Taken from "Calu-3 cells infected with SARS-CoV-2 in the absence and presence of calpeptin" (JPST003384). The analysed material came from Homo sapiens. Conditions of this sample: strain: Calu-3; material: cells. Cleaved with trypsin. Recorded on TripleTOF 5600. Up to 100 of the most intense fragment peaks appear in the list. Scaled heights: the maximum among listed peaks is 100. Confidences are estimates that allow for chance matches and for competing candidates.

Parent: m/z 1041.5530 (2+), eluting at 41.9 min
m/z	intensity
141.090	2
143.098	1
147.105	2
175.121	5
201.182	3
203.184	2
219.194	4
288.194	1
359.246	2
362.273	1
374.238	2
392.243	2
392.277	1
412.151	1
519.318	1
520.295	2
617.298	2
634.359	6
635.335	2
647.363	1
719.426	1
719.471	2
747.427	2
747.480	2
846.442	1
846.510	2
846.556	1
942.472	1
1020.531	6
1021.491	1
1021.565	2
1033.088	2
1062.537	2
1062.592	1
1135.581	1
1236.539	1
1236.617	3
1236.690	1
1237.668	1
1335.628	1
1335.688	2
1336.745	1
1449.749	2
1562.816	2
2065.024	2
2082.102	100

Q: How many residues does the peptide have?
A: Residue count: 17.

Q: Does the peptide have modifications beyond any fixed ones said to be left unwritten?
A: Yes, it carries an iTRAQ 8-plex tag on the N-terminus.

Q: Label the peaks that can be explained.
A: 175.121 (y1); 359.246 (y3); 392.243 (b1); 520.295 (b2); 634.359 (b3); 747.427 (b4); 846.510 (b5); 1020.531 (y10); 1062.592 (b7); 1135.581 (y11); 1236.617 (b9); 1335.688 (y13); 1562.816 (y15)

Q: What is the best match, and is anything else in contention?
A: (+304.21)-SQNIVTDSSSLSAEAIR (near certain, 99%)

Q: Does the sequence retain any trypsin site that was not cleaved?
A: No missed cleavages.

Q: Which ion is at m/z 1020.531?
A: The signal at m/z 1020.531 is annotated y10: the last 10 residues (SSSLSAEAIR), charge 1+.

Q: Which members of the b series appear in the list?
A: b1, b2, b3, b4, b5, b7 and b9.

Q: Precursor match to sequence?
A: Theoretical m/z = 1041.5526, thus error = +0.3 ppm.